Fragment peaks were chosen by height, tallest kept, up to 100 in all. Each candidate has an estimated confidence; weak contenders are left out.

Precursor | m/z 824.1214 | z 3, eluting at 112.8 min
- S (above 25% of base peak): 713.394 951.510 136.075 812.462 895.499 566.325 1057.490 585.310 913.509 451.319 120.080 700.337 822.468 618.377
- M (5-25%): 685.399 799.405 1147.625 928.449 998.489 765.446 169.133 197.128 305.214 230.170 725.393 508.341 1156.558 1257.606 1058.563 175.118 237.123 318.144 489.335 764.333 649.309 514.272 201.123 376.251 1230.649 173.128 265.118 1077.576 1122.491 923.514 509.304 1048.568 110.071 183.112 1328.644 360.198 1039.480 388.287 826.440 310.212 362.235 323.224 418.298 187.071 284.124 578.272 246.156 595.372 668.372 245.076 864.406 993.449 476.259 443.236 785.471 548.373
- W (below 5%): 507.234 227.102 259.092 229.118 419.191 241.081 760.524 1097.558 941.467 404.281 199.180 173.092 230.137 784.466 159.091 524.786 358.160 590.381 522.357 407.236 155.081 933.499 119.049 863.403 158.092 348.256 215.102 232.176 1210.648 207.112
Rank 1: [+304.2071]-ALEFGEPVLLVGDTGC[+57.0215]GK[+304.2071]
Reliability: almost certain
Calculated monoisotopic mass: 2469.3434 Da
Explained intensity: 30%
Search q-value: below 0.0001
Protein: Midasin (Mdn1, A2ANY6)
Location: 1375-1392
Species: Mus musculus
Measured neutral mass: 2469.342 Da
Residues whose order the peaks leave open: none
Ion assignments: Imm-F 120.08, int(GEP) 284.12, cleaved tag 305.21, int(PVL) 310.21, a1 348.26, b1 376.25, y1 451.32, b2 489.34, y2 508.34, a3 590.38, b3 618.38, y3 668.37, y4 725.39, b4 765.45, b5 822.47, y5 826.44, a6 923.51, b6-18 933.50, y6 941.47, b6 951.51, y7 998.49, b7 1048.57, y8 1097.56, b8 1147.63, y9 1210.65

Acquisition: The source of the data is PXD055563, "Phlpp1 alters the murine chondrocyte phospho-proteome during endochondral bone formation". Sample origin: Mus musculus. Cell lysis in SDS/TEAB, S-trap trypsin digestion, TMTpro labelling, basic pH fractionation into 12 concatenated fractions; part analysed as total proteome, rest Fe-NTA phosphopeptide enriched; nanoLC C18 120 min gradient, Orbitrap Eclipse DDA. Sample conditions: material: chondrocytes; extract: total protein (unenriched); fraction: 06. For digestion, trypsin was used.